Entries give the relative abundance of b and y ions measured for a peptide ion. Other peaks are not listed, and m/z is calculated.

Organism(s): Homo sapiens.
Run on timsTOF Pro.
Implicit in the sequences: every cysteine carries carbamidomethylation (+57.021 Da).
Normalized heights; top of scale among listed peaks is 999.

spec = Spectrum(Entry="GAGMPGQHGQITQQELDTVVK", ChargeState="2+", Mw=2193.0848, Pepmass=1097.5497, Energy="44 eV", msms={
    345.250: (500, "y_3"),
    414.181: (749, "b_5"),
    446.297: (980, "y_4"),
    471.202: (423, "b_6"),
    599.261: (749, "b_7"),
    674.408: (250, "y_6"),
    736.320: (230, "b_8"),
    803.451: (999, "y_7"),
    1034.484: (442, "b_11"),
    1059.568: (211, "y_9"),
    1135.531: (500, "b_12"),
    1160.616: (692, "y_10"),
    1595.839: (230, "y_14")
})

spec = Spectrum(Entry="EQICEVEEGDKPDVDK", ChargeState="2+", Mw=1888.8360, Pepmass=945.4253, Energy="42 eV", msms={
    258.108: (491, "b_2"),
    262.140: (326, "y_2"),
    361.208: (330, "y_3"),
    371.193: (330, "b_3"),
    476.235: (201, "y_4"),
    531.223: (528, "b_4"),
    573.288: (999, "y_5"),
    660.266: (298, "b_5"),
    701.383: (572, "y_6"),
    759.334: (258, "b_6"),
    816.410: (185, "y_7"),
    873.431: (508, "y_8"),
    888.377: (81, "b_7"),
    1002.474: (234, "y_9"),
    1017.419: (165, "b_8"),
    1074.441: (185, "b_9"),
    1131.516: (93, "y_10"),
    1189.468: (101, "b_10"),
    1230.585: (185, "y_11"),
    1317.563: (169, "b_11"),
    1519.658: (40, "y_13"),
    1529.642: (40, "b_13"),
    1628.711: (44, "b_14"),
    1632.742: (109, "y_14")
})

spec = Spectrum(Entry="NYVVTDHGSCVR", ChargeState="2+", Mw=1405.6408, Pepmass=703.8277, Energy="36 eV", msms={
    278.114: (423, "b_2"),
    377.182: (999, "b_3"),
    434.218: (307, "y_3"),
    476.250: (209, "b_4"),
    521.250: (112, "y_4"),
    577.298: (395, "b_5"),
    578.271: (548, "y_5"),
    692.325: (214, "b_6"),
    715.330: (683, "y_6"),
    829.384: (237, "b_7"),
    830.357: (428, "y_7"),
    886.405: (195, "b_8"),
    931.405: (400, "y_8"),
    1030.474: (172, "y_9"),
    1129.542: (390, "y_10")
})

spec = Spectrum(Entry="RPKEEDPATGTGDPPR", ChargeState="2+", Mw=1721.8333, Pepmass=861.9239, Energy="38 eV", msms={
    369.224: (999, "y_3"),
    755.368: (186, "b_6"),
    852.421: (457, "b_7"),
    968.480: (356, "y_10"),
    1354.623: (93, "b_13")
})

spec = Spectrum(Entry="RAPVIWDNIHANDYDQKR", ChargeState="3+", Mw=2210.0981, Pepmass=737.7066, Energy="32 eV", msms={
    424.267: (171, "b_4"),
    431.272: (521, "y_3"),
    476.754: (538, "b_8^2+"),
    537.351: (341, "b_5"),
    573.768: (495, "y_9^2+"),
    601.825: (529, "b_10^2+"),
    637.344: (324, "b_11^2+"),
    687.331: (307, "y_11^2+"),
    694.365: (333, "b_12^2+"),
    709.363: (324, "y_5"),
    751.879: (999, "b_13^2+"),
    824.390: (205, "y_6"),
    838.457: (273, "b_7"),
    938.433: (222, "y_7"),
    952.500: (393, "b_8"),
    1009.470: (196, "y_8"),
    1065.584: (196, "b_9"),
    1146.529: (94, "y_9")
})

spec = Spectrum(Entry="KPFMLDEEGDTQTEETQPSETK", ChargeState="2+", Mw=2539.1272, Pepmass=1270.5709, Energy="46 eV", msms={
    561.288: (999, "y_5"),
    732.375: (207, "b_6"),
    861.417: (207, "b_7"),
    990.460: (241, "b_8"),
    1162.509: (465, "b_10")
})

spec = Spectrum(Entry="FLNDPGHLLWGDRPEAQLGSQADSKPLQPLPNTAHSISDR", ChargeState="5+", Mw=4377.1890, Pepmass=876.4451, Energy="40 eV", msms={
    357.680: (823, "y_6^2+"),
    375.203: (588, "b_3"),
    377.178: (392, "y_3"),
    490.230: (215, "b_4"),
    490.262: (108, "y_4"),
    504.269: (245, "b_9^2+"),
    549.270: (999, "y_10^2+"),
    577.294: (460, "y_5"),
    597.309: (725, "b_10^2+"),
    654.339: (353, "y_12^2+"),
    714.353: (225, "y_6"),
    823.436: (578, "y_15^2+"),
    1007.531: (313, "b_9"),
    1030.521: (401, "b_18^2+"),
    1097.533: (98, "y_10"),
    1102.548: (646, "b_20^2+"),
    1131.577: (519, "y_21^2+")
})

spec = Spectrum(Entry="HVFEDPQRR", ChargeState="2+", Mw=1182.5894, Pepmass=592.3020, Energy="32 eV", msms={
    237.135: (161, "b_2"),
    384.203: (447, "b_3"),
    513.246: (370, "b_4"),
    556.331: (999, "y_4"),
    628.273: (552, "b_5"),
    671.358: (203, "y_5"),
    800.401: (475, "y_6"),
    947.469: (412, "y_7"),
    1009.485: (384, "b_8"),
    1046.538: (105, "y_8")
})

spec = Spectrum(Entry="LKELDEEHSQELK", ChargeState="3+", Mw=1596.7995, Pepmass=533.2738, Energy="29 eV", msms={
    242.186: (296, "b_2"),
    260.197: (999, "y_2"),
    364.695: (357, "b_6^2+"),
    371.198: (479, "y_6^2+"),
    371.229: (224, "b_3"),
    497.746: (408, "b_8^2+"),
    517.298: (367, "y_4"),
    557.754: (163, "y_9^2+"),
    604.330: (408, "y_5"),
    605.291: (530, "b_10^2+"),
    614.296: (591, "y_10^2+"),
    669.812: (581, "b_11^2+"),
    678.818: (296, "y_11^2+"),
    741.389: (479, "y_6"),
    742.865: (214, "y_12^2+"),
    870.432: (530, "y_7"),
    1114.501: (530, "y_9")
})

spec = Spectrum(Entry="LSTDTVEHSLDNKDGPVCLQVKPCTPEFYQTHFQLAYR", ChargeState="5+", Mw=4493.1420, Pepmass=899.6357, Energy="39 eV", msms={
    302.171: (568, "b_3"),
    417.198: (441, "b_4"),
    518.246: (264, "b_5"),
    518.272: (637, "y_8^2+"),
    582.301: (500, "y_9^2+"),
    617.314: (215, "b_6"),
    650.362: (372, "y_5"),
    663.833: (255, "y_10^2+"),
    720.852: (108, "b_13^2+"),
    737.367: (245, "y_11^2+"),
    778.365: (255, "b_14^2+"),
    797.430: (480, "y_6"),
    806.876: (450, "b_15^2+"),
    850.415: (999, "y_13^2+"),
    855.402: (617, "b_16^2+"),
    883.416: (431, "b_8"),
    900.939: (774, "y_14^2+"),
    904.937: (206, "b_17^2+"),
    934.489: (274, "y_7"),
    970.448: (607, "b_9"),
    984.952: (108, "b_18^2+"),
    1029.481: (617, "y_16^2+"),
    1041.494: (98, "b_19^2+"),
    1093.528: (245, "y_17^2+"),
    1105.523: (235, "b_20^2+"),
    1143.062: (304, "y_18^2+"),
    1155.057: (108, "b_21^2+"),
    1198.559: (147, "b_11"),
    1326.659: (637, "y_10")
})

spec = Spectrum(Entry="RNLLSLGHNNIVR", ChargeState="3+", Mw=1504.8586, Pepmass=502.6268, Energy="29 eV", msms={
    271.151: (181, "b_2"),
    274.187: (148, "y_2"),
    292.679: (346, "b_5^2+"),
    376.712: (439, "y_6^2+"),
    384.235: (395, "b_3"),
    387.271: (165, "y_3"),
    405.222: (137, "y_7^2+"),
    446.262: (708, "b_8^2+"),
    497.319: (230, "b_4"),
    501.314: (478, "y_4"),
    503.283: (263, "b_9^2+"),
    505.281: (318, "y_9^2+"),
    560.305: (401, "b_10^2+"),
    584.351: (620, "b_5"),
    615.357: (999, "y_5"),
    616.847: (181, "b_11^2+"),
    618.365: (599, "y_11^2+"),
    666.381: (335, "b_12^2+"),
    697.436: (346, "b_6"),
    752.416: (307, "y_6"),
    754.457: (708, "b_7"),
    809.438: (159, "y_7"),
    891.516: (307, "b_8"),
    922.522: (154, "y_8"),
    1009.554: (230, "y_9")
})

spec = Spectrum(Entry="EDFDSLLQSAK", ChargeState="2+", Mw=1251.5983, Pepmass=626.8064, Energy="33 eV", msms={
    218.150: (324, "y_2"),
    245.077: (218, "b_2"),
    305.182: (558, "y_3"),
    392.145: (179, "b_3"),
    433.241: (229, "y_4"),
    507.172: (134, "b_4"),
    546.325: (999, "y_5"),
    594.204: (117, "b_5"),
    659.409: (407, "y_6"),
    746.441: (647, "y_7"),
    861.468: (307, "y_8"),
    1008.536: (229, "y_9"),
    1123.563: (140, "y_10")
})